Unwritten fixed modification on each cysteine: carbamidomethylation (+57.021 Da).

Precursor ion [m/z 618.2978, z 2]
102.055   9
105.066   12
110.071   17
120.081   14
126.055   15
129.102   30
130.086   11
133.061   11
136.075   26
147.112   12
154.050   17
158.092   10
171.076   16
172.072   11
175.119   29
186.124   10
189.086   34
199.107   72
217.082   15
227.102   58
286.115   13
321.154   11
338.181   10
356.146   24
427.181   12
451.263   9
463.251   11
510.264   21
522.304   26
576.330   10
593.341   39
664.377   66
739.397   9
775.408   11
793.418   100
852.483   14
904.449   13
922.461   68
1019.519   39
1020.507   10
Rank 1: SEPEEAAALYR 99%
PTMs: none
Molecular formula: C53H82N14O20
Mass error: -1.6 ppm
Bond coverage: 9 of 10
Protein: Acylamino-acid-releasing enzyme (APEH, P13798)
Taxon: Homo sapiens
Stretches of unproven order: S1-E2
What each peak is:
  102.055 imm E
  136.075 imm Y
  158.092 y1-NH3
  175.119 y1
  189.086 a2
  199.107 EP-CO internal
  217.082 b2
  227.102 EP internal
  321.154 y2-NH3
  338.181 y2
  356.146 EPE internal
  427.181 PEEA internal
  451.263 y3
  510.264 y9++
  522.304 y4
  593.341 y5
  664.377 y6
  775.408 y7-H2O
  793.418 y7
  904.449 y8-H2O
  922.461 y8
  1019.519 y9

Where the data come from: Origin (species): Homo sapiens. Fragmentation by HCD.